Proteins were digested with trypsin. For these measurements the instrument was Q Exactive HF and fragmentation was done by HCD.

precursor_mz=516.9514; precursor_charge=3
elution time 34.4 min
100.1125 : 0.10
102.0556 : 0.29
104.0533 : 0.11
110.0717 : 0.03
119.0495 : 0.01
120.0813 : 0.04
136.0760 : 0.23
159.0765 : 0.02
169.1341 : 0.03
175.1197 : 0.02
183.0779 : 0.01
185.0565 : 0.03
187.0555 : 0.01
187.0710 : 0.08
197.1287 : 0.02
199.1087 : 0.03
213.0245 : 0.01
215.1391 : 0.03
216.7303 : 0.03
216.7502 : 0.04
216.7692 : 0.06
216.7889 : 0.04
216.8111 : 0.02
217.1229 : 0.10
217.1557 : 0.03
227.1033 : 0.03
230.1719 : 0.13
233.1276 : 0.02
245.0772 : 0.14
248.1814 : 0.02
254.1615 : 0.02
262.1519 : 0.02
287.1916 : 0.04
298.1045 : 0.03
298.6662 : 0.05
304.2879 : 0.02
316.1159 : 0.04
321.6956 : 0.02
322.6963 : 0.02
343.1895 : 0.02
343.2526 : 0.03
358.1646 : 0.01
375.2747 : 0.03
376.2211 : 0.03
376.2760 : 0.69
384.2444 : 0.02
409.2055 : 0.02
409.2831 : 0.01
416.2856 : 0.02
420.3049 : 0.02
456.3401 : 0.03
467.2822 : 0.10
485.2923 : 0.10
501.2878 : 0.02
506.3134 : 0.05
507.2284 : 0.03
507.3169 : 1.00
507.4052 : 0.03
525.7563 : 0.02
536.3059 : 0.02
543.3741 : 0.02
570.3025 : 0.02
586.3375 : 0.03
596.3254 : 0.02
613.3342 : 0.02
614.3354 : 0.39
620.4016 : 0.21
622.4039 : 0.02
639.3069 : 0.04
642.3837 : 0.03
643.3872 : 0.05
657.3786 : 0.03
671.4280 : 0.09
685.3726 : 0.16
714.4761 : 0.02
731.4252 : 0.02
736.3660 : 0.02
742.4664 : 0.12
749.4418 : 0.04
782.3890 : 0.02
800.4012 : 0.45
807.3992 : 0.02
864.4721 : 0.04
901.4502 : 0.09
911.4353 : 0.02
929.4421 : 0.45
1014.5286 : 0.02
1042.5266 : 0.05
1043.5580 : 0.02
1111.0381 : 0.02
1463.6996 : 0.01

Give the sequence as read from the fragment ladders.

Given a precursor m/z of 516.9514 and a charge of 3+, the neutral mass equals 1547.832 Da.

y series, reading in from the C-terminus, initial value water plus a proton (19.018):
y1 376.2760: +357.2582 = K(+229.16)
y2 507.3169: +131.0409 = M
y3 620.4016: +113.0847 = L/I
y4 749.4418: +129.0402 = E
y5 864.4721: +115.0303 = D
Remaining mass between the last y ion and MH+: 684.37 = an open gap

The b series is read from the N-terminus and starts from a proton (1.007):
b1 287.1916: +286.1843 = G with the terminal +229.16
b2 384.2444: +97.0528 = P
b3 485.2923: +101.0479 = T
b4 614.3354: +129.0431 = E
b5 685.3726: +71.0372 = A
b6 800.4012: +115.0286 = D
b7 929.4421: +129.0409 = E
b8 1042.5266: +113.0845 = L/I
The gap from the last b ion to the whole peptide (MH+, less water) is 488.30, which corresponds to possibly K(+229.16) + M (order not shown)

The peptide matched here is [TMT6plex]-GPTEADELMK[TMT6plex]; its mass is calculated as 1547.827 Da. The steps do not tell L from I, so the letters chosen there are not shown by the ladders.

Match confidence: 99%
Labelled peaks:
| m/z | ion |
|---|---|
| 507.3169 | y2 |
| 376.2760 | y1 |
| 929.4421 | b7 |
| 800.4012 | b6 |
| 614.3354 | b4 |
| 102.0556 | immonium E |
| 620.4016 | y3 |
| 685.3726 | b5 |
| 245.0772 | int DE |
| 230.1719 | intact tag |
| 104.0533 | immonium M |
| 485.2923 | b3 |
| 467.2822 | b3-H2O |
| 901.4502 | a7 |
| 187.0710 | int AD |
| 1042.5266 | b8 |
| 287.1916 | b1 |
| 749.4418 | y4 |
| 316.1159 | int EAD |
| 864.4721 | y5 |
| 586.3375 | a4 |
| 199.1087 | int PT |
| 657.3786 | a5 |
| 298.1045 | int EAD-H2O |
| 596.3254 | b4-H2O |
| 384.2444 | b2 |
| 782.3890 | b6-H2O |
| 911.4353 | b7-H2O |
| 1014.5286 | a8 |
| 159.0765 | int AD-CO |
| 254.1615 | y2^2 |